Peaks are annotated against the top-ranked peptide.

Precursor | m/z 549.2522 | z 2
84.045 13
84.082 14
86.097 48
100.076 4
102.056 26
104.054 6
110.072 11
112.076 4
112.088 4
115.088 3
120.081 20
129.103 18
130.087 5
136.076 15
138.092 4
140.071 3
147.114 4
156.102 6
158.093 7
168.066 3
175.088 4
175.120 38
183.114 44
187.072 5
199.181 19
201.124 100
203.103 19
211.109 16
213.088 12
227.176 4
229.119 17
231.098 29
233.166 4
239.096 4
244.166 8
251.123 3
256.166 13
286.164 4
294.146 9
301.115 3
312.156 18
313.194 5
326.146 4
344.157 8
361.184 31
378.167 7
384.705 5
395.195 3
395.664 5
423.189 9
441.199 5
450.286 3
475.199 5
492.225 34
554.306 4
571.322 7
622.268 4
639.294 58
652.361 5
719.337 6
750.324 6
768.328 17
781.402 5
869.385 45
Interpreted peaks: y1+ 175.120 | y3+ 361.184 | y4+ 492.225 | y5+ 639.294 | y7+ 869.385 | b2+ 229.119 | y1-NH3+ 158.093 | y3-NH3+ 344.157 | y4-NH3+ 475.199 | y5-NH3+ 622.268 | y6-H2O+ 750.324 | b2-H2O+ 211.109 | b3-H2O+ 312.156 | b4-H2O+ 441.199 | a1+ 102.056 | a2+ 201.124 | int GE 187.072 | int TE-CO 203.103 | int TE-H2O 213.088 | int TE 231.098 | int TEF 378.167 | Imm-E-H2O 84.045 | Imm-M 104.054 | Imm-R-NH3 112.088 | Imm-F 120.081
Candidate: EVTEFMGER
Est. probability: 0.99
Precursor error: +3.6 ppm | Share of listed intensity explained: 61% | Bond coverage: 5 of 8 | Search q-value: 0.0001 | From protein: Putative hydroxylamine oxidoreductase hao (hao, Q1Q5N7) | Residues: 186-194 | Taxon: Kuenenia stuttgartiensis | Observed mass: 1096.490 Da | Stretches of unproven order: E1-V2, T3-E4, G7-E8

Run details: The study covers Candidatus Kuenenia stuttgartensis and Candidatus Brocadia sapporoensis. Proteins were digested with trypsin. The peptide ions were fragmented by HCD; the mass spectrometer was Q Exactive.